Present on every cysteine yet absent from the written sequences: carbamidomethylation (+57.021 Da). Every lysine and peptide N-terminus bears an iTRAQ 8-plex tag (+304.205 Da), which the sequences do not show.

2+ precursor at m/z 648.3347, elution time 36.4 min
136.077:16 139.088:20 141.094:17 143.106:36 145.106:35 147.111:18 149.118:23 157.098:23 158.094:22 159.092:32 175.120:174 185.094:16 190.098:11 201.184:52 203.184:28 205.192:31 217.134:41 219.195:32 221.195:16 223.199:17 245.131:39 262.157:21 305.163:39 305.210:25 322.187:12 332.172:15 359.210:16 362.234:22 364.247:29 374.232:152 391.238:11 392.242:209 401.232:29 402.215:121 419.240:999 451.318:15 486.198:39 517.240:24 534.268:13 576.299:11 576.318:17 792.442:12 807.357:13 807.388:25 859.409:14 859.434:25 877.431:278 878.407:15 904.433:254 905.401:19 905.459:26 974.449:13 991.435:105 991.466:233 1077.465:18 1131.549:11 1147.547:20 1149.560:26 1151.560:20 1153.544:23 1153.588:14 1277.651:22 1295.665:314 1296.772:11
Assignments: y(1) 175.120 | y(2) 322.187 | y(3) 419.240 | y(4) 534.268 | y(6) 807.388 | y(7) 904.433 | b(1) 392.242 | b(5) 877.431 | y(1)-NH3 158.094 | y(2)-NH3 305.163 | y(3)-H2O 401.232 | y(3)-NH3 402.215 | y(4)-NH3 517.240 | b(5)-H2O 859.434 | a(1) 364.247 | prec 1295.665 | internal PS-CO 157.098 | internal PS 185.094 | internal PF-CO 217.134 | internal PF 245.131 | internal PSWD 486.198 | imm W 159.092
Likeliest peptide: SPSWDPFR
Match probability: 99%
Calculated mass: 1294.6613 Da; Bond coverage: 6 of 7; Residues the ladder does not order: S3-W4

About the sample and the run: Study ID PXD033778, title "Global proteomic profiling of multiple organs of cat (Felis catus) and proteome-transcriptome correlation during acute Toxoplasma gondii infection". The sample is from Felis catus. Conditions of this sample: time: 7 days post-infection. Proteins were subjected to digestion with trypsin. Instrument for these spectra: TripleTOF 5600.